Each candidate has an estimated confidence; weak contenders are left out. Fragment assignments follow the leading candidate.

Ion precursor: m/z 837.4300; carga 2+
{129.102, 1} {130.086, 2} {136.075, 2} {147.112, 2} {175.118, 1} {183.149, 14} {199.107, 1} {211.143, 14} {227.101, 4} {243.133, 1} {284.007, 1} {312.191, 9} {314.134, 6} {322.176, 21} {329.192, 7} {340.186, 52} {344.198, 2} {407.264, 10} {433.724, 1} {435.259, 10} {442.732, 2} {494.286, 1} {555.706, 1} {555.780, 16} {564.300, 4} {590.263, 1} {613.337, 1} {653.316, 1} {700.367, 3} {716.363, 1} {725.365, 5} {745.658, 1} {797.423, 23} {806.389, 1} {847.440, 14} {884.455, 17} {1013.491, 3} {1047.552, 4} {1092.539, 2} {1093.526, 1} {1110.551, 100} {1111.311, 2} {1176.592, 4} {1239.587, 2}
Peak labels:
175.118: y1
329.192: y3
613.337: y6
700.367: y7
797.423: y8
884.455: y9
442.732: y9^2+
1013.491: y10
1110.551: y11
555.780: y11^2+
1239.587: y12
725.365: y14^2+
322.176: b3
435.259: b4
564.300: b5
433.724: y9-18^2+
1092.539: y11-18
1093.526: y11-17
716.363: y14-18^2+
407.264: a4
183.149: int LP-28
199.107: int EP-28
211.143: int LP
227.101: int EP
243.133: int LE
314.134: int PES
340.186: int PLE
Peptide: [Gln->pyro-Glu]-QLPLEPESPSGQVGPR
Reliability: secure
Calculated mass: 1672.8420 Da

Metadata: Derived from Homo sapiens. Enzyme: trypsin. MS/MS fragmentation: HCD.